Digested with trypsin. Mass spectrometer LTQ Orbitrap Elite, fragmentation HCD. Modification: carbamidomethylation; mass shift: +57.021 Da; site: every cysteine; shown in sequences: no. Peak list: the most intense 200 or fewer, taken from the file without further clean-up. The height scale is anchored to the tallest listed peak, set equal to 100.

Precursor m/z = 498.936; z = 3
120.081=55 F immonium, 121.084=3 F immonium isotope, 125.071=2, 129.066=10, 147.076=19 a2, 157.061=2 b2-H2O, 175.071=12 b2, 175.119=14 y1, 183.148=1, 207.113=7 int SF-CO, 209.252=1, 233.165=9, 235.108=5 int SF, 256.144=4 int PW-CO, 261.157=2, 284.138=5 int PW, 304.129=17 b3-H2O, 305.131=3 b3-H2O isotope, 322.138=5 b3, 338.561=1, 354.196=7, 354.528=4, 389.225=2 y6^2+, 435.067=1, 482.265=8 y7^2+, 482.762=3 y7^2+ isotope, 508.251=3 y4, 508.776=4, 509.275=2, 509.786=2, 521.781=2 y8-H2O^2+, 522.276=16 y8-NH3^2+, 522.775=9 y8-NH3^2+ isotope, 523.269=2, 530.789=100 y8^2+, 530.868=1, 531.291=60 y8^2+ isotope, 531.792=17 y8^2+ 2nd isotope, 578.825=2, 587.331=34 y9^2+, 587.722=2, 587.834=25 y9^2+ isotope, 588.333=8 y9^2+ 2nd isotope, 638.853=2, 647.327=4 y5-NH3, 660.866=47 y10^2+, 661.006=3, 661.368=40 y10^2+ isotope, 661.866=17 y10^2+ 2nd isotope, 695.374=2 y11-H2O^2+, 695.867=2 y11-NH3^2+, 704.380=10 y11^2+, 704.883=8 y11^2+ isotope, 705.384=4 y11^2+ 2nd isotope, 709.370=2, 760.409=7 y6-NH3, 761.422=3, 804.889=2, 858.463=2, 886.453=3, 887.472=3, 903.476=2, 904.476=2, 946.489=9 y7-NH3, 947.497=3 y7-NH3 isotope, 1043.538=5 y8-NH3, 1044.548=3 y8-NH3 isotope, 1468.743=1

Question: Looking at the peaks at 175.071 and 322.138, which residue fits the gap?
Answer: The residue matching the gap of 147.067 is phenylalanine (F), residue mass 147.068.

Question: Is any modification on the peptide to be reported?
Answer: Negative.

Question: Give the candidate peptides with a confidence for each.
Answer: SSFLPWIRTTMR - 0.99

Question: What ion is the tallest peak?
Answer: Peak m/z 530.789 -> y8^2+: the last 8 residues (PWIRTTMR), charge 2+.

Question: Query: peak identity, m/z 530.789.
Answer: The peak at m/z 530.789 is y8^2+: the last 8 residues (PWIRTTMR), charge 2+.